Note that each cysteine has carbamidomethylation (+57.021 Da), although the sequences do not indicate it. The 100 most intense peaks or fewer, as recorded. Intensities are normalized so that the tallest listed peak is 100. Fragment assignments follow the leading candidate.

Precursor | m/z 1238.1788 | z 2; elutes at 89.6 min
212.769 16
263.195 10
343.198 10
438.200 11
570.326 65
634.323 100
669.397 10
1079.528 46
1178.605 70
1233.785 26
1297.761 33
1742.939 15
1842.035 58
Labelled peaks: 438.20 = y(4) | 634.32 = y(6) | 1297.76 = y(13) | 1079.53 = b(10) | 1178.61 = b(11) | 1742.94 = b(17) | 1842.04 = b(18) | 570.33 = y(6)-CH4SO | 669.40 = y(7)-CH4SO | 343.20 = int. ATVA
Proposed peptide: VATVAWANHEVPLALGIVPVGM[+15.9949]SK - 0.60

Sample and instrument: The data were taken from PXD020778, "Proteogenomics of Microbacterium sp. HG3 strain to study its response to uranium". Sample origin: Microbacterium sp. Experimental condition: strain: HG3. Digestion protease: trypsin. Mass spectrometer used: Q Exactive HF.